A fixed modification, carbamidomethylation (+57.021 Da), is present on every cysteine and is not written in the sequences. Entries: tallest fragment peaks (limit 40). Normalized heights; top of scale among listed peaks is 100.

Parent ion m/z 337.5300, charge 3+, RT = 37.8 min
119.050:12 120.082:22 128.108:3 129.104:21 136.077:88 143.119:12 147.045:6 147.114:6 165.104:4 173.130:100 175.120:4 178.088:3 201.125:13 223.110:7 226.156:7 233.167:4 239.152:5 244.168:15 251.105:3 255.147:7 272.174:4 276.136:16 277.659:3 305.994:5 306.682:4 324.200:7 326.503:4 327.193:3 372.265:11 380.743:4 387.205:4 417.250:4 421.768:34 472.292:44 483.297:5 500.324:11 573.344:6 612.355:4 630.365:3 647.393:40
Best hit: YSIFQKPK
Confidence in the match: very high
Mods: none
Molecular formula: C49H75N11O12
Precursor error: +8.4 ppm
Share of listed intensity explained: 45%
Cleavages seen: 6 of 7
Residues the ladder does not order: Y1-S2
Labelled peaks: 147.114 = y1+ +K | 244.168 = y2+ +P | 372.265 = y3+ +K | 500.324 = y4+ +Q | 647.393 = y5+ +F | 324.200 = y5++ | 380.743 = y6++ +I | 251.105 = b2+ +YS | 129.104 = y1-H2O+ | 226.156 = y2-H2O+ | 483.297 = y4-NH3+ | 630.365 = y5-NH3+ | 223.110 = a2+ | 120.082 = F immonium | 136.077 = Y immonium

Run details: Taxon: Homo sapiens. The experiment used HCD for fragmentation.